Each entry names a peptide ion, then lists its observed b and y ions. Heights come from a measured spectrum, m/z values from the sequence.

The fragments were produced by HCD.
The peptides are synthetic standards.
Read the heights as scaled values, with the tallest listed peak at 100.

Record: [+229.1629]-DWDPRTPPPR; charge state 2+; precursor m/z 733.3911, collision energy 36
175.119	10	y1
272.172	2	y2
345.197	11	b1
369.224	1	y3
410.743	89	y7++
466.277	15	y4
531.276	3	b2
561.296	8	y9++
567.325	7	y5
597.809	1	b8++
646.303	100	b3
820.479	41	y7
899.457	2	b5
1000.505	2	b6
1121.585	1	y9
1291.663	3	b9

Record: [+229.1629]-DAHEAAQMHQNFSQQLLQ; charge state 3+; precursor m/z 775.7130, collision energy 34
147.076	100	y1
260.160	43	y2
277.150	14	b3++
341.672	33	b4++
345.197	31	b1
373.245	1	y3
377.190	26	b5++
412.709	17	b6++
416.234	17	b2
476.738	37	b7++
542.258	12	b8++
553.293	19	b3
610.788	30	b9++
674.817	51	b10++
682.336	20	b4
731.838	62	b11++
753.373	16	b5
805.373	44	b12++
824.410	20	b6
848.889	26	b13++
912.918	28	b14++
952.469	25	b7
955.452	2	y16++
976.947	21	b15++
1033.489	4	b16++
1083.509	24	b8
1220.568	9	b9
1348.627	2	b10

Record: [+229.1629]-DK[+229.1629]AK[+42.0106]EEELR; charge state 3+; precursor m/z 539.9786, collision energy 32
175.119	21	y1
288.203	59	y2
345.197	6	b1
351.731	4	b2++
387.250	3	b3++
417.246	5	y3
472.302	11	b4++
536.824	20	b5++
546.288	6	y4
601.345	26	b6++
637.369	13	y8++
665.866	100	b7++
675.331	3	y5
722.408	16	b8++
916.473	1	y7

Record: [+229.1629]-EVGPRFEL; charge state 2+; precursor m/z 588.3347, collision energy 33
132.102	8	y1
261.145	4	y2
359.213	50	b1
384.732	70	b5++
408.213	5	y3
458.281	39	b2
515.303	33	b3
522.787	100	b7++
612.355	3	b4
661.367	8	y5
718.388	19	y6
817.457	33	y7

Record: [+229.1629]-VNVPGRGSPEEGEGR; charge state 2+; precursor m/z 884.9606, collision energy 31
175.119	37	y1
232.140	100	y2
329.239	19	b1
418.204	78	y4
443.282	21	b2
542.350	37	b3
547.247	53	y5
614.289	11	y12++
663.823	14	y13++
676.362	9	b11++
720.845	12	y14++
769.394	14	b13++
773.342	13	y7
797.905	19	b14++
917.396	31	y9
996.579	10	b8
1222.674	48	b10
1227.571	20	y12
1351.717	61	b11
1440.683	7	y14
1537.781	50	b13
1594.802	14	b14

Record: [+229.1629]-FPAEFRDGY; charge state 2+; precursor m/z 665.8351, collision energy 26
182.081	6	y1
239.103	5	y2
354.130	3	y3
377.239	84	b1
474.291	2	b2
477.719	4	y8++
489.274	11	b6++
545.328	7	b3
546.787	51	b7++
575.298	6	b8++
657.299	86	y5
674.371	89	b4
786.342	2	y6
821.440	9	b5
857.379	4	y7
954.432	100	y8

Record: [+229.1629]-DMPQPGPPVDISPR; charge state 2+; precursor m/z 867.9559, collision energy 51
175.119	19	y1
272.172	13	y2
345.197	100	b1
359.204	5	y3
472.288	19	y4
476.238	24	b2
573.290	6	b3
587.315	2	y5
701.349	10	b4
783.436	2	y7
855.423	2	b6